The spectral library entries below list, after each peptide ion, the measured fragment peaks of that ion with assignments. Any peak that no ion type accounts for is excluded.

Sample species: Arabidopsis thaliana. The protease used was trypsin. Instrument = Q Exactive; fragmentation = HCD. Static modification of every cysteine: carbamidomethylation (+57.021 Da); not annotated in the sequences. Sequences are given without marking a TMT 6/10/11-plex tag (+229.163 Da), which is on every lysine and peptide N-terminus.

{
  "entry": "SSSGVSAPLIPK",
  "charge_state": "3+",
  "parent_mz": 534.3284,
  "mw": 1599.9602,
  "ions": [[169.095, 0.01, "int. AP"], [183.149, 0.10, "int. PL-28"], [211.144, 0.15, "int. PL"], [230.170, 0.11, "tag ion"], [237.168, 0.11, "y2^2+"], [317.201, 0.01, "b1"], [324.227, 0.02, "int. PLI"], [359.248, 0.01, "y1-17"], [376.275, 0.18, "y1"], [404.232, 0.01, "b2"], [473.328, 1.00, "y2"], [491.265, 0.02, "b3"], [530.278, 0.01, "b4-18"], [548.287, 0.13, "b4"], [586.414, 0.07, "y3"], [619.363, 0.04, "a5"], [647.356, 0.11, "b5"], [699.501, 0.02, "y4"], [706.398, 0.02, "a6"], [716.377, 0.17, "b6-18"], [734.388, 0.20, "b6"], [777.431, 0.06, "a7"], [787.413, 0.08, "b7-18"], [796.552, 0.05, "y5"], [805.426, 0.39, "b7"], [902.479, 0.02, "b8"], [987.562, 0.03, "a9"], [1015.558, 0.12, "b9"]]
}
Est. probability: 0.99

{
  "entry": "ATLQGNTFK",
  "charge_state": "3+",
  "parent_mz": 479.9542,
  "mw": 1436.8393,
  "ions": [[120.081, 0.08, "imm. F"], [172.071, 0.04, "int. GN"], [216.097, 0.02, "int. NT"], [230.170, 0.40, "tag ion"], [262.176, 0.03, "y2^2+"], [273.211, 0.04, "a1"], [301.207, 0.14, "b1"], [374.259, 0.08, "a2"], [376.275, 1.00, "y1"], [384.243, 0.09, "b2-18"], [402.254, 0.65, "b2"], [487.347, 0.14, "a3"], [497.329, 0.06, "b3-18"], [515.339, 0.61, "b3"], [523.344, 0.58, "y2"], [606.383, 0.07, "y3-18"], [615.402, 0.07, "a4"], [624.391, 0.17, "y3"], [643.399, 0.28, "b4"], [672.428, 0.03, "a5"], [683.394, 0.06, "b5-17"], [700.417, 0.24, "b5"], [720.427, 0.04, "y4-18"], [738.436, 0.03, "y4"], [777.444, 0.07, "y5-18"], [778.432, 0.11, "y5-17"], [786.472, 0.04, "a6"], [795.458, 0.07, "y5"], [797.437, 0.05, "b6-17"], [814.462, 0.13, "b6"], [897.494, 0.02, "b7-18"]]
}
Est. probability: 0.99

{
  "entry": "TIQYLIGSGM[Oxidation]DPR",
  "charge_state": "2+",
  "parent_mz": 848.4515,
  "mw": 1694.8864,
  "ions": [[158.091, 0.01, "y1-17"], [175.119, 0.10, "y1"], [230.170, 0.07, "tag ion"], [254.161, 0.02, "y2-18"], [255.144, 0.06, "y2-17"], [272.171, 1.00, "y2"], [303.222, 0.02, "a1"], [331.217, 0.06, "b1"], [416.305, 0.02, "a2"], [444.302, 0.06, "b2"], [544.370, 0.02, "a3"], [572.360, 0.10, "b3"], [707.427, 0.04, "a4"], [735.425, 0.13, "b4"], [784.397, 0.01, "y8-64"], [816.450, 0.17, "p-64^2+"], [897.476, 0.01, "y9-64"], [961.590, 0.12, "b6"], [1018.617, 0.03, "b7"], [1060.538, 0.01, "y10-64"], [1105.634, 0.02, "b8"], [1162.672, 0.01, "b9"], [1188.604, 0.01, "y11-64"], [1360.729, 0.18, "b11-64"], [1424.719, 0.04, "b11"]]
}
Est. probability: 0.99

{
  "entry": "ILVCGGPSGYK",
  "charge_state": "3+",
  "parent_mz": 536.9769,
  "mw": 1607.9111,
  "ions": [[133.042, 0.15, "imm. C(cam)"], [136.074, 0.12, "imm. Y"], [230.170, 0.78, "tag ion"], [315.258, 0.24, "a1"], [343.252, 0.54, "b1"], [376.274, 1.00, "y1"], [390.725, 0.16, "y5^2+"], [456.337, 0.74, "b2"], [527.409, 0.08, "a3"], [539.335, 0.41, "y2"], [555.405, 0.65, "b3"], [596.361, 0.88, "y3"], [665.375, 0.09, "y4-18"], [683.392, 0.80, "y4"], [715.432, 0.26, "b4"], [772.457, 0.31, "b5"], [780.441, 0.31, "y5"], [829.479, 0.86, "b6"]]
}
Est. probability: 0.99